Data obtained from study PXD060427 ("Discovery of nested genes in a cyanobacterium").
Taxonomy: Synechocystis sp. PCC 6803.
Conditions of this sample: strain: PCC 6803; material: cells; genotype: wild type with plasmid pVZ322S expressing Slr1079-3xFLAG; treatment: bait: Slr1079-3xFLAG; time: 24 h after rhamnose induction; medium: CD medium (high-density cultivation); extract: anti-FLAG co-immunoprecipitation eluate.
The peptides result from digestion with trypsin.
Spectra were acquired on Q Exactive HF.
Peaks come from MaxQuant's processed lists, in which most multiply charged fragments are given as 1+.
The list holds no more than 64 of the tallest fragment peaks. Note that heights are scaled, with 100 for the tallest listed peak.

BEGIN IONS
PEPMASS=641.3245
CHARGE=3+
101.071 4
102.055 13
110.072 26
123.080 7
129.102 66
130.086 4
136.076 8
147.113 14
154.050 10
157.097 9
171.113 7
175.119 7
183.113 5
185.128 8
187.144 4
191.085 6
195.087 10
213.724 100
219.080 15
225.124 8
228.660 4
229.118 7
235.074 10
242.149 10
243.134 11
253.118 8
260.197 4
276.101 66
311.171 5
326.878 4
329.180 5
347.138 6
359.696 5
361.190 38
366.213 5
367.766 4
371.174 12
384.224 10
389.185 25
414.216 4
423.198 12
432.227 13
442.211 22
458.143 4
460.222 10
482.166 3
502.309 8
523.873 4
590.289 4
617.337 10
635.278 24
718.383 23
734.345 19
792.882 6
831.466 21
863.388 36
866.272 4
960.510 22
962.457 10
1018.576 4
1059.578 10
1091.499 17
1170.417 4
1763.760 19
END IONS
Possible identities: {"HGIDPDVEVELTDAQRK": "firm"}
Modified residues: none
Elemental formula: C81H132N24O30
Intensity explained: 40%
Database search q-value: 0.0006
Source protein: Carboxyl-terminal-processing protease (prc, P73458)
Taxon: Synechocystis sp.
Observed mass: 1920.952 Da
Residues whose order the peaks leave open: H1-G2, I3-D4, P5-D6, A14-R16
Peaks accounted for:
  101.071 immonium Q
  102.055 immonium E
  110.072 immonium H
  129.102 y(1)-H2O
  130.086 y(1)-NH3
  147.113 y(1)
  195.087 b(2)
  359.696 y(6) 2+
  423.198 b(4)
  502.309 y(4)
  617.337 y(5)
  635.278 b(6)
  718.383 y(6)
  734.345 b(7)
  831.466 y(7)
  863.388 b(8)
  960.510 y(8)
  962.457 b(9)
  1059.578 y(9)
  1091.499 b(10)